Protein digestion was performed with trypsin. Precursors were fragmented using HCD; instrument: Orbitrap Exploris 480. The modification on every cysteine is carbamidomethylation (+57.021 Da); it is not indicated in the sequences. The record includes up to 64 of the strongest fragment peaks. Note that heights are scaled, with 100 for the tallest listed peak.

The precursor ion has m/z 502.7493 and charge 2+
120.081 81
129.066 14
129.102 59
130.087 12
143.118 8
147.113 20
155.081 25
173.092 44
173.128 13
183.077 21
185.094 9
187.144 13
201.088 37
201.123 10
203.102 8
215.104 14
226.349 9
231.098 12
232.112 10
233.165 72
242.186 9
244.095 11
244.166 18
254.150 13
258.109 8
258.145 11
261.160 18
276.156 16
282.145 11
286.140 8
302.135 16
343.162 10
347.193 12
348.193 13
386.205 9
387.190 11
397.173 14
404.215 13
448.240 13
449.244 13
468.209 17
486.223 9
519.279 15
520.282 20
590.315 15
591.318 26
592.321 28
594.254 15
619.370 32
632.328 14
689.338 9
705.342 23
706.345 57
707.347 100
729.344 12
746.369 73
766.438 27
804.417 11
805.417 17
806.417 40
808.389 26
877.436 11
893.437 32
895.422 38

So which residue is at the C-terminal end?
K, lysine.

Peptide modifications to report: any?
No.

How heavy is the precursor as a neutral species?
1003.484 Da = 2 × (m/z − 1.00728).

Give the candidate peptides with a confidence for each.
EAVDAATAEK
Certainty: secure, 99%

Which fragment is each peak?
y1-18 = 129.102, a2 = 173.092, b2 = 201.088, y7 = 705.342, b2-18 = 183.077, y1 = 147.113, b5-18 = 468.209, y2 = 276.156, int TAE = 302.135, y6 = 590.315, y5 = 519.279, b4-18 = 397.173, y4 = 448.240, y1-17 = 130.087, y3 = 347.193, b8 = 729.344, y2-18 = 258.145, y8 = 804.417, b3-18 = 282.145, b5 = 486.223, int AVD = 286.140, int DAA = 258.109

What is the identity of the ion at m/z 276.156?
The ion y2 accounts for m/z 276.156: the last 2 residues (EK), charge 1+.